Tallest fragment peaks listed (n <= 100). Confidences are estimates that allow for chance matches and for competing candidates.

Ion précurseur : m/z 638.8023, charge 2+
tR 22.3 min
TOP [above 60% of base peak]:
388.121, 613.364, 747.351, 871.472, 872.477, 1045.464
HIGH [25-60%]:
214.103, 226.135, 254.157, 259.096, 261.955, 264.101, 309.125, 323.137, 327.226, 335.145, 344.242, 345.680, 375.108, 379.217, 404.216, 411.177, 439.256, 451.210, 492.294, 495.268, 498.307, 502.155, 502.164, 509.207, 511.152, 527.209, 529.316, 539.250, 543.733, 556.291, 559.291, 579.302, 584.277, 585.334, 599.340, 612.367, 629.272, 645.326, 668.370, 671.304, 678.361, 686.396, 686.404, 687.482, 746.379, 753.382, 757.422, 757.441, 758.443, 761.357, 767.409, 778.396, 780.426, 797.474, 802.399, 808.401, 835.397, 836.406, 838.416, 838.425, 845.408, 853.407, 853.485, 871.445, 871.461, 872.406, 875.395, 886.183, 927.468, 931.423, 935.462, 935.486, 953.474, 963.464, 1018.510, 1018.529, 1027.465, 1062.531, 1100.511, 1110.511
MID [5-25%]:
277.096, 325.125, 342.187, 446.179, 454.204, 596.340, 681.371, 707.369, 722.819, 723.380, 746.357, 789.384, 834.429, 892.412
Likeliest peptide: EEM(ox)NALRGQVGG - 60%
Precursor neutral mass: 1275.590 Da
Fragment assignments: {"1045.464": "b9+", "388.121": "b3-H2O+", "871.472": "y9+", "556.291": "y6-NH3+", "527.209": "b5-CH4SO+", "379.217": "y8++", "1027.465": "b9-H2O+", "259.096": "b2+", "1018.510": "y10+", "686.396": "y7+", "757.422": "y8+", "502.164": "b4-H2O+"}

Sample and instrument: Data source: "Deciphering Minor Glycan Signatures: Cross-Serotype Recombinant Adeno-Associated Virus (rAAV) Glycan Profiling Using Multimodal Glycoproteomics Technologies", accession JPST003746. Recorded for this sample: organism: adeno-associated virus (recombinant vector); strain: AAV serotype 5; material: purified recombinant AAV vector preparation. Digest: Asp-N. The experiment used timsTOF fleX MALDI-2 as its mass spectrometer.